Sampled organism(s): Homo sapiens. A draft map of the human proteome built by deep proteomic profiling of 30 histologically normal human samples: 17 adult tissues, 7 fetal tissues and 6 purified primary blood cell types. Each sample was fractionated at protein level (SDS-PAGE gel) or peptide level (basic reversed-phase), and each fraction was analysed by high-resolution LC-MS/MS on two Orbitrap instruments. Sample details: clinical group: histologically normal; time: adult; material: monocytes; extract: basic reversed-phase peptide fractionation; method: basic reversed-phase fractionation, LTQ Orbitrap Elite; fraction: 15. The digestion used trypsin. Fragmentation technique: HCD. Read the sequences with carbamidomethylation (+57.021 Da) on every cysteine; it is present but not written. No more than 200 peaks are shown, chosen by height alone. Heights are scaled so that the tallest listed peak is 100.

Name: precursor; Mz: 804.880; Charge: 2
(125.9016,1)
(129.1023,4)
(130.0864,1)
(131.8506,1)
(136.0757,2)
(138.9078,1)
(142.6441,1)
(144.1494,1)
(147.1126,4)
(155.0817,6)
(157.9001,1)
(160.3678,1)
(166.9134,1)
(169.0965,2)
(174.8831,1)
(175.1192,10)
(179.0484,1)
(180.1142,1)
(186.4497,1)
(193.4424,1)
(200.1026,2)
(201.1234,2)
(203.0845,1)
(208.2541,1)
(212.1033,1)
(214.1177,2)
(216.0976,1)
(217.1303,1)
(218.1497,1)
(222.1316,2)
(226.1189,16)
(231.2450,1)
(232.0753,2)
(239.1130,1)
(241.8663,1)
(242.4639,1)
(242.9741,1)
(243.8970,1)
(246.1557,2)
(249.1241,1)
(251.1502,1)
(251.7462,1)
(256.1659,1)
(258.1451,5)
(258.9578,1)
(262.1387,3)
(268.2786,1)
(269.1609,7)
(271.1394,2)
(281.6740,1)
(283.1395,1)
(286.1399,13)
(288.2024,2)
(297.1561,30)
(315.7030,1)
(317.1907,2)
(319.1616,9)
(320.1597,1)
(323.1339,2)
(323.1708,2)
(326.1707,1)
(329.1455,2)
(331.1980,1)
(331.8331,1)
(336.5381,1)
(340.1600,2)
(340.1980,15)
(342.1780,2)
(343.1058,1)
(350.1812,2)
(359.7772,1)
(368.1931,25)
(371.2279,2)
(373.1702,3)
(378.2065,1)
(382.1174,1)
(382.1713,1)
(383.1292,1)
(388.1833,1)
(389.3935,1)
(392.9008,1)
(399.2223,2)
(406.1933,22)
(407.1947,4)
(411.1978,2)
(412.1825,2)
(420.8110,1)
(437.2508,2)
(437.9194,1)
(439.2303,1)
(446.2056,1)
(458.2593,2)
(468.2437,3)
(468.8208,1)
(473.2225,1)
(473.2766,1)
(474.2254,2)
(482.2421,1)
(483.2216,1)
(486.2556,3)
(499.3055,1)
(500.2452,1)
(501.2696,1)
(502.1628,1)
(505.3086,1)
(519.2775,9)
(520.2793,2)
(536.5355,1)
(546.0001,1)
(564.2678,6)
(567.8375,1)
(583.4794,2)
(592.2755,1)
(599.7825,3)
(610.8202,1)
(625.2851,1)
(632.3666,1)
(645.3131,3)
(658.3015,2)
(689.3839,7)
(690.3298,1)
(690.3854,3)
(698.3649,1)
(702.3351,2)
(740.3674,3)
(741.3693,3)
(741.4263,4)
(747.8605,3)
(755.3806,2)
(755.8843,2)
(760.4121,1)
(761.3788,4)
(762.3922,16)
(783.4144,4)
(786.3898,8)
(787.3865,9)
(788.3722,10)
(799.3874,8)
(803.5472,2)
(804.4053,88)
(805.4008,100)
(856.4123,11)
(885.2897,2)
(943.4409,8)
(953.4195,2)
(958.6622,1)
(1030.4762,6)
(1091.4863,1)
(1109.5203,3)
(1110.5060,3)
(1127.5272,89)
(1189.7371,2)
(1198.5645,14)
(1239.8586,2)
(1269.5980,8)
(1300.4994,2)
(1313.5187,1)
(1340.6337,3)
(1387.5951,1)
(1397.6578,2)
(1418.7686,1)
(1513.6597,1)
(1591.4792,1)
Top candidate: [Carbamyl]-APGAAAPSSGPGPCAAAR
Assignment confidence: very strong
Modifications: carbamylation on the N-terminus | Formula: C65H105N23O23S | Calculated mass: 1607.7474 Da | Explained intensity: 35% | Bonds covered: 15 of 17 | Order not shown by the fragments: P13-A15
Annotated peaks:
mz,ion
175.1192,y1
246.1557,y2
317.1907,y3
645.3131,y6
702.3351,y7
799.3874,y8
856.4123,y9
943.4409,y10
1030.4762,y11
1127.5272,y12
564.2678,y12²⁺
1198.5645,y13
599.7825,y13²⁺
1269.5980,y14
1340.6337,y15
1397.6578,y16
747.8605,y17²⁺
212.1033,b2
340.1600,b4
411.1978,b5
1109.5203,y12-H2O
1110.5060,y12-NH3
690.3298,y16-H2O²⁺
200.1026,internal-GAA
214.1177,internal-AAA
226.1189,internal-PGA
271.1394,internal-GAAA
297.1561,internal-PGAA
329.1455,internal-PSSG
368.1931,internal-PGAAA
483.2216,internal-PSSGPG